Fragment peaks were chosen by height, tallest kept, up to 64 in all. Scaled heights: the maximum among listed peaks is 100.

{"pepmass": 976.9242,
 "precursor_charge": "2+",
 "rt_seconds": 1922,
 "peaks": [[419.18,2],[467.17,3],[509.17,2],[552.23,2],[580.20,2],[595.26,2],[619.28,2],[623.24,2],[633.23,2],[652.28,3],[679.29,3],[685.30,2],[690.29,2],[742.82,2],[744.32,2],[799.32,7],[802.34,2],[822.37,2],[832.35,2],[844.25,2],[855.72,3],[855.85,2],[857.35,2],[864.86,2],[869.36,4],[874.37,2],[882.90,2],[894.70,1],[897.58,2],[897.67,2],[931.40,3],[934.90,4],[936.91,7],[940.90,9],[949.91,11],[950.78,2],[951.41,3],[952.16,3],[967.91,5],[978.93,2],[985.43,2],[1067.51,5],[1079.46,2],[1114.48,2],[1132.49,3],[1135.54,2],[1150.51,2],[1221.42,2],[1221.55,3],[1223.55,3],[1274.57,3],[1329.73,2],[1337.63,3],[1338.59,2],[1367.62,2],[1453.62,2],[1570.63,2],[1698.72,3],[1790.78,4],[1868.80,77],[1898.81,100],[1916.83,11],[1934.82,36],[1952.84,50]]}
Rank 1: AVMDDFAAFVEKC(cam)C(cam)K(hex)
Confidence in the match: speculative
Fragment assignments: {"985.43": "y6+", "1132.49": "y7+ +F", "1274.57": "y9+ +AA", "679.29": "b6+", "742.82": "b13++", "1114.48": "y7-H2O+", "967.91": "precursor-H2O++", "1952.84": "precursor+"}

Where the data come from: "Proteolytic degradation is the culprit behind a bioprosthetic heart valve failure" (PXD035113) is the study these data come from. The sample was taken from Homo sapiens. Digestion of the proteins employed trypsin. The measurements were made on maXis.